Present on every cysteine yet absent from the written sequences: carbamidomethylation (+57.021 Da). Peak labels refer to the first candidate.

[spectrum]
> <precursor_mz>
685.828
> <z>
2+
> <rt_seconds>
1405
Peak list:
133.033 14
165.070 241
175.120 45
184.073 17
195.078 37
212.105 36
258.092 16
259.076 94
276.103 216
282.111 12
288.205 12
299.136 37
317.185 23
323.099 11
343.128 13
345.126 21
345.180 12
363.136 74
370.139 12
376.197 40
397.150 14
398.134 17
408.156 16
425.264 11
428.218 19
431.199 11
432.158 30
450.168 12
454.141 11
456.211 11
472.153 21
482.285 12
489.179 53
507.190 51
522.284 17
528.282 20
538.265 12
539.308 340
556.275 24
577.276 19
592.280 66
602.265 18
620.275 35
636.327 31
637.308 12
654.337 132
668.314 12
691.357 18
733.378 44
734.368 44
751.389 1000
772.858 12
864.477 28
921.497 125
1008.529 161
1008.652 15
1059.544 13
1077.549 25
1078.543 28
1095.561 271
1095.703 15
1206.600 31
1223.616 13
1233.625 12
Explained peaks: 175.120: y(1)+ +R; 288.205: y(2)+ +I; 425.264: y(3)+ +H; 482.285: y(4)+ +G; 539.308: y(5)+ +G; 654.337: y(6)+ +N(deam); 751.389: y(7)+ +P; 376.197: y(7)++; 864.477: y(8)+ +I; 921.497: y(9)+ +G; 1008.529: y(10)+ +S; 1095.561: y(11)+ +S; 1223.616: y(12)+ +Q; 276.103: b(2)+ +M(ox)Q; 363.136: b(3)+ +S; 450.168: b(4)+ +S; 507.190: b(5)+ +G; 620.275: b(6)+ +I; 522.284: y(5)-NH3+; 637.308: y(6)-NH3+; 734.368: y(7)-NH3+; 1077.549: y(11)-H2O+; 1078.543: y(11)-NH3+; 1206.600: y(12)-NH3+; 212.105: b(2)-CH4SO+; 258.092: b(2)-H2O+; 259.076: b(2)-NH3+; 299.136: b(3)-CH4SO+; 345.126: b(3)-H2O+; 432.158: b(4)-H2O+; 489.179: b(5)-H2O+; 556.275: b(6)-CH4SO+; 602.265: b(6)-H2O+; 592.280: a(6)+; 345.180: internal SSGI; 577.276: internal PN(deam)GGHI
Possible identities:
1. M(ox)QSSGIPN(deam)GGHIR	0.99
Modified residues: oxidation on M1 and deamidation on N8
Elemental formula: C55H91N19O20S
Calculated monoisotopic mass: 1369.6408 Da
Intensity explained: 82%
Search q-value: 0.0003
Measured neutral mass: 1369.641 Da
Order not fixed by the main ion series: none

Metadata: Enzyme used for proteolysis: trypsin. The instrument in this experiment was Orbitrap Exploris 480; ions were fragmented by HCD.